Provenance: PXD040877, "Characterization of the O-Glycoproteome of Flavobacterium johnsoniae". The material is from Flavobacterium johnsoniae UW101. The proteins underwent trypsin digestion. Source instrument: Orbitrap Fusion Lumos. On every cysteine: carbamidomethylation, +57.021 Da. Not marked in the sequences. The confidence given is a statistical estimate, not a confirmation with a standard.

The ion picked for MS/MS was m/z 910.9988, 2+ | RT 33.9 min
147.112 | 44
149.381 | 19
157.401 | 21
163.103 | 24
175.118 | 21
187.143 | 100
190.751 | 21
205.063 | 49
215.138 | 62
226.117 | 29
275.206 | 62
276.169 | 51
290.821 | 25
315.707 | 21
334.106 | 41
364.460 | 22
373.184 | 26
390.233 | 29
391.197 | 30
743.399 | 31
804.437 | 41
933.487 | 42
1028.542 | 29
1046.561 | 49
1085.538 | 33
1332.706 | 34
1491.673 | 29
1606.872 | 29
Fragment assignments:
y1: 147.112
a2: 187.143
b2: 215.138
y2: 275.206
internal-FK: 276.169
y3: 390.233
internal-FKD: 391.197
y7: 804.437
y8: 933.487
y9-H2O: 1028.542
y9: 1046.561
y14: 1606.872
Proposed peptide: TIFKDAVIEIVSDDKK (0.90)
Mods: none; Chemical formula: C82H137N19O27; Calculated mass: 1819.9931 Da; Error: -5.5 ppm; Source protein: DUF3857 domain-containing protein (Fjoh_1568, A5FJM6); Residues: 502-517; Taxon: Flavobacterium johnsoniae; Precursor neutral mass: 1819.983 Da